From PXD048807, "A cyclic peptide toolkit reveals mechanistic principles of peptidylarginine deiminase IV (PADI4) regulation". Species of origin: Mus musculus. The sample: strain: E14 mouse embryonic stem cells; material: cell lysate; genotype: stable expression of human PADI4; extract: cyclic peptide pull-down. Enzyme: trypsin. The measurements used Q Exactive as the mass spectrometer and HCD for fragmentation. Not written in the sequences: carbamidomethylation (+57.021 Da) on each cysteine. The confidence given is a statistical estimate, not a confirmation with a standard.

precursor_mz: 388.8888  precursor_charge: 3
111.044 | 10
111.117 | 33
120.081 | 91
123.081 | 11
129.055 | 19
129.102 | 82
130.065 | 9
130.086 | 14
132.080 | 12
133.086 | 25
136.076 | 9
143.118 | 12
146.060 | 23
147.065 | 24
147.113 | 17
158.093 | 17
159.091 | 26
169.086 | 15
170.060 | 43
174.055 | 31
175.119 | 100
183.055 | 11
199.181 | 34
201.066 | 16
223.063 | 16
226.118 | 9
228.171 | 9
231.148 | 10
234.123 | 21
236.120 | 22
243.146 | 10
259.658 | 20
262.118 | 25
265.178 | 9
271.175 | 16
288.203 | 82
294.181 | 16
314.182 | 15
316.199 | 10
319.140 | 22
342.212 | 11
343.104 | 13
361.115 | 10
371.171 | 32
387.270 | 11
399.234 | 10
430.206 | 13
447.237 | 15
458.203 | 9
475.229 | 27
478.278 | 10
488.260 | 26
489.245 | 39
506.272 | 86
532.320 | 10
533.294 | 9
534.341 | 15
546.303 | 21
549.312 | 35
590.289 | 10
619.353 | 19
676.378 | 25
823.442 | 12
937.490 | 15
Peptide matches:
- VKNFGIW[+31.9898]LR: probable
Molecular formula: C55H85N15O13
Monoisotopic mass: 1163.6451 Da
Precursor mass error: -0.5 ppm
Explained intensity: 43%
Backbone bonds with an ion: 8 of 8
Protein match: Large ribosomal subunit protein eL20 (Rpl18a, P62717)
Ions assigned:
175.119 y_1
288.203 y_2
506.272 y_3
619.353 y_4
676.378 y_5
823.442 y_6
937.490 y_7
533.294 y_8²⁺
228.171 b_2
342.212 b_3
546.303 b_5
158.093 y_1-NH3
271.175 y_2-NH3
488.260 y_3-H2O
489.245 y_3-NH3
319.140 int. NFG
447.237 int. KNFG
120.081 F immonium
159.091 W immonium